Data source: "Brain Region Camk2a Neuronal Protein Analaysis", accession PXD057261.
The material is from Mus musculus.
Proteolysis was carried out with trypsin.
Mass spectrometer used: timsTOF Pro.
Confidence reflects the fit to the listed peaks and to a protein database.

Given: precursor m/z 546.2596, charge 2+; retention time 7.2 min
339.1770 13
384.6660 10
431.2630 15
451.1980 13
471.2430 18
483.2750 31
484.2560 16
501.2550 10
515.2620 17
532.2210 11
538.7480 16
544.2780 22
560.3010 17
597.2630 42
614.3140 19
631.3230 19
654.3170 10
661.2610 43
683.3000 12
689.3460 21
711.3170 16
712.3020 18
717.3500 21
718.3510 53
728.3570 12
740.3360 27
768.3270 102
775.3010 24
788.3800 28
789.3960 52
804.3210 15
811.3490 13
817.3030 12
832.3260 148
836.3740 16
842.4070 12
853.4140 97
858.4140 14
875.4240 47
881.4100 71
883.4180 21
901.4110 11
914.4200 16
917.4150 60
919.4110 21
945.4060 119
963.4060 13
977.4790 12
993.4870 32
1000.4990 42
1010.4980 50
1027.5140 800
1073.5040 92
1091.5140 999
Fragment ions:
y4 431.2630
y5 560.3010
y6 689.3460
b4 532.2210
b5 661.2610
b6 775.3010
b7 832.3260
b8 945.4060
b3-CH4SO 339.1770
b5-CH4SO 597.2630
b7-CH4SO 768.3270
b8-CH4SO 881.4100
a8 917.4150
precursor 1091.5140
Rank 1: (+27.99)-AM(+15.99)REENGLK
How sure: 35%
Other contenders: -